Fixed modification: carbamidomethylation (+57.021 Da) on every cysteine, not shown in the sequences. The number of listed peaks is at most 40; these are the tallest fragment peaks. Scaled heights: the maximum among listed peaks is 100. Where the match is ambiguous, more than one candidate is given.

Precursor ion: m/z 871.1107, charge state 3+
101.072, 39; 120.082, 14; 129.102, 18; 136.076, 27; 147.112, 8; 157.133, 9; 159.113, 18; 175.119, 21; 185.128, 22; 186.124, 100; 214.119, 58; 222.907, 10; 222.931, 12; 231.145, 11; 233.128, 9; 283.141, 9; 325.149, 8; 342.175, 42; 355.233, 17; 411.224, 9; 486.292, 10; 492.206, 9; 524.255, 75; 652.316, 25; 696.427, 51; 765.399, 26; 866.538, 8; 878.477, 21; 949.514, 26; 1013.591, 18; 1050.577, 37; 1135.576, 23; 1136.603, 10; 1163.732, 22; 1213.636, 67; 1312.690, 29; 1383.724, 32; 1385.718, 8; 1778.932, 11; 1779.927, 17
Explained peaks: 101.072 -> imm. Q, 136.076 -> imm. Y, 157.133 -> int(LA-CO), 175.119 -> y1+, 185.128 -> int(LA), 186.124 -> a2+, 214.119 -> b2+, 283.141 -> int(PAN), 325.149 -> b3-NH3+, 342.175 -> b3+, 355.233 -> int(LLQ), 492.206 -> int(PYSGS), 524.255 -> y4+, 652.316 -> y5+, 765.399 -> y6+, 878.477 -> y7+, 949.514 -> y8+, 1050.577 -> y9+, 1135.576 -> y21++, 1213.636 -> y10+, 1312.690 -> y11+, 1383.724 -> y12+, 1778.932 -> y16+, 1779.927 -> y16+ M+1
Top candidate: NVQPYSGSPANLAVYTALLQPHDR (prob. 99%)
PTMs: none | Molecular formula: C116H179N33O36 | Calculated monoisotopic mass: 2610.3190 Da | Backbone bonds with an ion: 13 of 23 | Protein: Serine hydroxymethyltransferase, mitochondrial (SHMT2, P34897) | Position in protein: 137-160 | Measured neutral mass: 2610.310 Da

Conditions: Sample source (organism): Homo sapiens. Sample details: material: liver tissue; method: LC-MS/MS, Q Exactive HF. The fragments were produced by HCD.